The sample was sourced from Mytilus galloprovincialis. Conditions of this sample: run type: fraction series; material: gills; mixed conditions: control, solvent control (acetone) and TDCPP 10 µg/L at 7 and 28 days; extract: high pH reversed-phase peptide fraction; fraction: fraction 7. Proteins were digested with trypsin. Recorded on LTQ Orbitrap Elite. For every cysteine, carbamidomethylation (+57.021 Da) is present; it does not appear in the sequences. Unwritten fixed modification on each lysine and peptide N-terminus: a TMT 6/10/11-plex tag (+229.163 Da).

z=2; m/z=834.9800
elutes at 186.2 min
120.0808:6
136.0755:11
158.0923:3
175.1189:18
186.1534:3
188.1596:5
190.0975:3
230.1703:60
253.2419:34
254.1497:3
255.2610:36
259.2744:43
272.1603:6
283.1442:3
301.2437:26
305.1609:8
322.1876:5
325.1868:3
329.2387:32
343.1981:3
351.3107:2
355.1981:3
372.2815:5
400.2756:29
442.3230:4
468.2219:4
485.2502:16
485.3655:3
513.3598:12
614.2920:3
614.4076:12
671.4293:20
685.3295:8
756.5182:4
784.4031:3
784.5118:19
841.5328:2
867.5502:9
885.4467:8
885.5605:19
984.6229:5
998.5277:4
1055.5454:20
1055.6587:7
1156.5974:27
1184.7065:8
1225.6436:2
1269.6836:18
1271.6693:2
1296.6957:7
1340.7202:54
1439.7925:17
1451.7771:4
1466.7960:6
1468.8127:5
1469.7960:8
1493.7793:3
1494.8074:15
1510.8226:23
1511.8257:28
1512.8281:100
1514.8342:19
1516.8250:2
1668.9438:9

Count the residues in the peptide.
It has 13 residues.

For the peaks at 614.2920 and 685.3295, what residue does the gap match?
Observed difference: 71.0375. Matching residue: alanine (A). Residue mass: 71.0371.

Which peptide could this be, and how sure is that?
1. VALTGLTVAEYFR	99%

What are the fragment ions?
120.0808 [imm(F)] | 136.0755 [imm(Y)] | 158.0923 [y1-NH3] | 175.1189 [y1] | 230.1703 [cleaved tag] | 254.1497 [LTG-H2O internal] | 272.1603 [LTG internal] | 301.2437 [a1] | 305.1609 [y2-NH3] | 322.1876 [y2] | 329.2387 [b1] | 343.1981 [ALTG internal] | 372.2815 [a2] | 400.2756 [b2] | 468.2219 [y3-NH3] | 485.2502 [y3] | 485.3655 [a3] | 513.3598 [b3] | 614.2920 [y4] | 614.4076 [b4] | 671.4293 [b5] | 685.3295 [y5] | 756.5182 [a6] | 784.4031 [y6] | 784.5118 [b6] | 867.5502 [b7-H2O] | 885.4467 [y7] | 885.5605 [b7] | 984.6229 [b8] | 998.5277 [y8] | 1055.5454 [y9] | 1055.6587 [b9] | 1156.5974 [y10] | 1184.7065 [b10] | 1269.6836 [y11] | 1340.7202 [y12] | 1668.9438 [precursor]

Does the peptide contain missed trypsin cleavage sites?
Count: 0.